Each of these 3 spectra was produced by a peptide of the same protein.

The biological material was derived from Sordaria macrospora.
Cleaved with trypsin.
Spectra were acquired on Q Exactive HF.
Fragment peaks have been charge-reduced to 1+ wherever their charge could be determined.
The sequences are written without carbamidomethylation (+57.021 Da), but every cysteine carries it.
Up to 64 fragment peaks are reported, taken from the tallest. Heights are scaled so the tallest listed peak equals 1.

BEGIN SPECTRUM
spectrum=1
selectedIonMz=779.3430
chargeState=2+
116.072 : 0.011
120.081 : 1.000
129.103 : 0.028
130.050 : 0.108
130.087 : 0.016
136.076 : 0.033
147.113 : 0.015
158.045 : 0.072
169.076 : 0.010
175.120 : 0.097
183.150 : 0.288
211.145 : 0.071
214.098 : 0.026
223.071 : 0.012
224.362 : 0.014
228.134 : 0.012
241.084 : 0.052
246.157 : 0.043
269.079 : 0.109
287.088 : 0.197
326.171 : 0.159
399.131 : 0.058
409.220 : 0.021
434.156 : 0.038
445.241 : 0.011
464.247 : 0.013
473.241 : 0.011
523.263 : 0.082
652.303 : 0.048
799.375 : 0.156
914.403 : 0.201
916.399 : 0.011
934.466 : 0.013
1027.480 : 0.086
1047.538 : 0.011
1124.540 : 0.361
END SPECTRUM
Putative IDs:
#1 (fo)-EEFPLDFENYAR | high
Peak labels:
175.120 → y1
246.157 → y2
409.220 → y3
523.263 → y4
652.303 → y5
799.375 → y6
914.403 → y7
1027.480 → y8
1124.540 → y9
158.045 → b1
287.088 → b2
434.156 → b3
269.079 → b2-18
130.050 → a1
183.150 → int PL-28
211.145 → int PL
326.171 → int PLD
473.241 → int FPLD
120.081 → Imm-F
136.076 → Imm-Y

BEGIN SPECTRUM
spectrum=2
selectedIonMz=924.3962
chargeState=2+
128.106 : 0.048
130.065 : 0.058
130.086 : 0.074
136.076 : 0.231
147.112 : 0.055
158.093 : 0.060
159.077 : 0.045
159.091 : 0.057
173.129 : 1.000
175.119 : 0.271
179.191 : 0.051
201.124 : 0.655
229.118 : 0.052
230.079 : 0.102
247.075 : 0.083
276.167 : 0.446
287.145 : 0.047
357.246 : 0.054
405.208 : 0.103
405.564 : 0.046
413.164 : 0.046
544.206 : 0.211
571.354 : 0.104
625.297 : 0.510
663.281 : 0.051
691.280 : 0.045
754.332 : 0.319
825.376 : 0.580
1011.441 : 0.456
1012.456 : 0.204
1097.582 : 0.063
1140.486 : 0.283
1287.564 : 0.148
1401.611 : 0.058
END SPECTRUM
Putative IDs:
#1 SLMDNFEWAEGYETR | very high
Peak labels:
175.119 → y1
276.167 → y2
405.208 → y3
625.297 → y5
754.332 → y6
825.376 → y7
1011.441 → y8
1140.486 → y9
1287.564 → y10
1401.611 → y11
201.124 → b2
158.093 → y1-17
544.206 → b5-17
691.280 → b6-17
173.129 → a2
230.079 → int DN
247.075 → int MD
136.076 → Imm-Y
159.091 → Imm-W

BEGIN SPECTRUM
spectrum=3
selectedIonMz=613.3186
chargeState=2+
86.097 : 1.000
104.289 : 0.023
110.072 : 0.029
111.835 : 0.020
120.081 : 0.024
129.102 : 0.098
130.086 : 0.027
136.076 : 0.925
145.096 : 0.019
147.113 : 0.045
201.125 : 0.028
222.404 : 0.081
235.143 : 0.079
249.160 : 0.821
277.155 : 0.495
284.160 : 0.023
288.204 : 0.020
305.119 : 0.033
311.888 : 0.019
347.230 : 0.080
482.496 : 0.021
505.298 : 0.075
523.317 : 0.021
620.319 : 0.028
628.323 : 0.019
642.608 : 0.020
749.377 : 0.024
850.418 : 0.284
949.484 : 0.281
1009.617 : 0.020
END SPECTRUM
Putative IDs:
#1 IYVTEN(deam)GTSLK | very high
Peak labels:
147.113 → y1
347.230 → y3
505.298 → y5
620.319 → y6
749.377 → y7
850.418 → y8
949.484 → y9
277.155 → b2
129.102 → y1-18
130.086 → y1-17
249.160 → a2
201.125 → int VT
86.097 → Imm-L/I
136.076 → Imm-Y

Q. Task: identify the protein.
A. beta-glucosidase (SMACR_02293, A0A8S8ZHS7).

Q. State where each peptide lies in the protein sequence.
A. EEFPLDFENYAR (138-149), IYVTENGTSLK (373-383), SLMDNFEWAEGYETR (428-442).

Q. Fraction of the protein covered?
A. The peptides cover 38 of the 476 residues, i.e. 8%.